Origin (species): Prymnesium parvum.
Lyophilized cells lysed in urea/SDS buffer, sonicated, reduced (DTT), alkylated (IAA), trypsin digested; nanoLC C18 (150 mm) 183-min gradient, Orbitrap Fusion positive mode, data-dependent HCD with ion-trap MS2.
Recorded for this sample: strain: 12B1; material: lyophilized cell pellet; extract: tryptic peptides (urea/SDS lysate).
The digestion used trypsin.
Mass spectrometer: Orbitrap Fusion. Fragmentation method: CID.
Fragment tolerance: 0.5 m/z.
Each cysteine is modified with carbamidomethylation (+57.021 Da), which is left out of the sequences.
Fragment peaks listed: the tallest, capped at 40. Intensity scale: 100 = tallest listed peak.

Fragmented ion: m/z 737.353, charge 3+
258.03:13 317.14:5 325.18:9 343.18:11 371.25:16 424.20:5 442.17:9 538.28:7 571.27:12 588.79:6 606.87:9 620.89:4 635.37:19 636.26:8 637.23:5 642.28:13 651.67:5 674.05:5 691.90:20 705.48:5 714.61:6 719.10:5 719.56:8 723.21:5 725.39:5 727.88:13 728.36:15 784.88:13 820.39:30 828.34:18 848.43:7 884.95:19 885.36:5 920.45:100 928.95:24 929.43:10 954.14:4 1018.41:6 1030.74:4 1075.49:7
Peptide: [Formyl]-GDGIAEAWLGHPVFQDKEGR
Confidence in the match: very likely
Runners-up: none close
Modifications: formylation on the N-terminus
Theoretical neutral mass: 2209.0552 Da
Share of listed intensity explained: 67%
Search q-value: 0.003
Protein: Photosystem II CP47 reaction center protein (psbB, Q2WEE6)
Protein positions: 311-330
Species: Prymnesium parvum
Assigned peaks:
258.03 13 b3
317.14 5 ?
325.18 9 ?
343.18 11 y3-H2O or a4
371.25 16 b4
424.20 5 ?
442.17 9 b5
538.28 7 y9++
571.27 12 b6
588.79 6 ?
606.87 9 y10++
620.89 4 ?
635.37 19 y11++
636.26 8 ?
637.23 5 ?
642.28 13 b7
651.67 5 y17+++
674.05 5 ?
691.90 20 y12++
705.48 5 ?
714.61 6 ?
719.10 5 ?
719.56 8 ?
723.21 5 ?
725.39 5 ?
727.88 13 ?
728.36 15 ?
784.88 13 y13++
820.39 30 y14++
828.34 18 b8
848.43 7 ?
884.95 19 y15++
885.36 5 ?
920.45 100 y16++
928.95 24 ?
929.43 10 ?
954.14 4 ?
1018.41 6 b19++
1030.74 4 ?
1075.49 7 y9